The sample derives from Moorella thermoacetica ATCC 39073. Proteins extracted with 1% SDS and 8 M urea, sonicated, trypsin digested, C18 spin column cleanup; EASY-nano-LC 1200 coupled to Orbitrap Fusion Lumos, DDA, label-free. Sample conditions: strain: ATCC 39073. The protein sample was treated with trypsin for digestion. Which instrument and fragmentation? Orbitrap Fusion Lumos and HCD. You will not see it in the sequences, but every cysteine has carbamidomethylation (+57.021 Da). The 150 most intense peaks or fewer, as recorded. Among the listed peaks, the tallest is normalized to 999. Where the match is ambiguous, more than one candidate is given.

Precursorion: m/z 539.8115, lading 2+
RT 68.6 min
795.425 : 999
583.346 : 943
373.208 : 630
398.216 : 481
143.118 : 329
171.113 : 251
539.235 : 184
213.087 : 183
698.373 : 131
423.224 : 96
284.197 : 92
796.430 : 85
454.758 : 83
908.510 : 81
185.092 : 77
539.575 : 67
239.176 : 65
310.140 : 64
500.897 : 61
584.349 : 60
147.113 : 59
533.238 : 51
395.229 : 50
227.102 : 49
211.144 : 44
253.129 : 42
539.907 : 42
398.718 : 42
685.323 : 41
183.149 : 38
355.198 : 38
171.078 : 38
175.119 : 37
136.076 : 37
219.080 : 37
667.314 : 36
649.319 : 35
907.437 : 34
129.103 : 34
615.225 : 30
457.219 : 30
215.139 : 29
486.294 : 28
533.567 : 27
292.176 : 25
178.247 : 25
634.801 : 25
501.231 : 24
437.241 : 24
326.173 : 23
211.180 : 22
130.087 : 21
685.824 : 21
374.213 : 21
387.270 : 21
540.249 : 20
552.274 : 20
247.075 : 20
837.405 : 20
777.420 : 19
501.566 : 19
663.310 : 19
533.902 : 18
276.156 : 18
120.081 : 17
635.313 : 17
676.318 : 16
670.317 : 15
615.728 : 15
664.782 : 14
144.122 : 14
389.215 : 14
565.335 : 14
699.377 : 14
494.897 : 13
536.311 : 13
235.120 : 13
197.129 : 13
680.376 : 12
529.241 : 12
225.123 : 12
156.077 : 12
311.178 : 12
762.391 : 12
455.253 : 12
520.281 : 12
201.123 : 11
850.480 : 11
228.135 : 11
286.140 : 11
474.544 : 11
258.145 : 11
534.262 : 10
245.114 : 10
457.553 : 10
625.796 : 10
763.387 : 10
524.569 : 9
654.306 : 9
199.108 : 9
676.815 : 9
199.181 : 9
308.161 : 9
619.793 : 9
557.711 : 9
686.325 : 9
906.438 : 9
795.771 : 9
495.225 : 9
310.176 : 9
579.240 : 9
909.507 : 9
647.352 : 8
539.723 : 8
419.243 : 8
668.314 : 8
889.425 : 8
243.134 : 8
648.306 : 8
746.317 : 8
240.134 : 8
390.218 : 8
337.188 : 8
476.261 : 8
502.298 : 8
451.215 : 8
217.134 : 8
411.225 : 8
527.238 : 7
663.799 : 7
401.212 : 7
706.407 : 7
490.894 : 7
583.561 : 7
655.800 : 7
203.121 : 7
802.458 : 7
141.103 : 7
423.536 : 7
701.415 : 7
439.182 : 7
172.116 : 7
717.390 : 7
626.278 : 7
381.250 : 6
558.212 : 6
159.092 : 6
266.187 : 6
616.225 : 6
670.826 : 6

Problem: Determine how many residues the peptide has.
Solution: It has 10 residues.

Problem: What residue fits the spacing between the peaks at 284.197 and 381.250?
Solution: The gap comes to 97.053. The residue that fits is proline (P), residue mass 97.053.

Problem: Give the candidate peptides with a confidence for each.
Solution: GLLPDPLPEK
ID confidence: secure, 99%

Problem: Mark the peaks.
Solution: 129.103 -> y1-H2O, 130.087 -> y1-NH3, 143.118 -> a2, 144.122 -> a2+i, 147.113 -> y1, 171.113 -> b2, 172.116 -> b2+i, 183.149 -> internal LP-CO, 185.092 -> internal PD-CO, 199.108 -> internal PE-CO, 211.144 -> internal LP, 213.087 -> internal PD, 227.102 -> internal PE, 258.145 -> y2-H2O, 266.187 -> b3-H2O, 276.156 -> y2, 284.197 -> b3, 292.176 -> y5^2, 310.140 -> internal PDP, 326.173 -> internal LPD, 355.198 -> y3-H2O, 373.208 -> y3, 374.213 -> y3+i, 381.250 -> b4, 389.215 -> y7-H2O^2, 398.216 -> y7^2, 398.718 -> y7^2+i, 423.224 -> internal LPDP, 437.241 -> internal PLPE, 454.758 -> y8^2, 486.294 -> y4, 502.298 -> y9-H2O^2, 520.281 -> internal PDPLP, 565.335 -> y5-H2O, 583.346 -> y5, 584.349 -> y5+i, 649.319 -> internal PDPLPE, 698.373 -> y6, 699.377 -> y6+i, 706.407 -> b7, 777.420 -> y7-H2O, 795.425 -> y7, 796.430 -> y7+i, 908.510 -> y8, 909.507 -> y8+i

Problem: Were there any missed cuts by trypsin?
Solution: No missed cleavages.

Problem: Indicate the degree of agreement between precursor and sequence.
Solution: Calculated m/z 539.8108 implies an error of +1.3 ppm.